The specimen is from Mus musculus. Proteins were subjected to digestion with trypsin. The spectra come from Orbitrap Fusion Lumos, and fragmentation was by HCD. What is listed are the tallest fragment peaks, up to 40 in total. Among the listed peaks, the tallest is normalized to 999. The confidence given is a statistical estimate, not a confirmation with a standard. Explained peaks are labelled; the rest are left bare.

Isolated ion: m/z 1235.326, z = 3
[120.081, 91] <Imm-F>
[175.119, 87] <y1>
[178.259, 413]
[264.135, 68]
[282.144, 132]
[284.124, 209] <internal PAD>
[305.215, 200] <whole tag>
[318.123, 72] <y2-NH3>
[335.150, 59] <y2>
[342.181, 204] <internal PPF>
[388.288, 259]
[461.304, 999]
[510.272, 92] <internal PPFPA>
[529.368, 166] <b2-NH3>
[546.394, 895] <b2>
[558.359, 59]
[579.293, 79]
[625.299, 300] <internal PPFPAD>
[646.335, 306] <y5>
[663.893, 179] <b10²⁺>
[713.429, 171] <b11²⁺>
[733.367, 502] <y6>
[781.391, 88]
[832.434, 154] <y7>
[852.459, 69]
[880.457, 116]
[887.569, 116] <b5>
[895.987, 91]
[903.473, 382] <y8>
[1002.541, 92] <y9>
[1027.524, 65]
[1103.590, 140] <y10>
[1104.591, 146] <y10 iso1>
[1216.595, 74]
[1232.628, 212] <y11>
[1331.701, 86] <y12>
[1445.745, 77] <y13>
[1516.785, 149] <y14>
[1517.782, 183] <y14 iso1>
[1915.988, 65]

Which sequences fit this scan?
LK[+304.2071]PPFPADVGVFGC[+57.0215]PTTVANVETVAVSPTIC[+57.0215]R
How sure: high, 99%

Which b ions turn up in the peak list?
b2, b5, b10 and b11.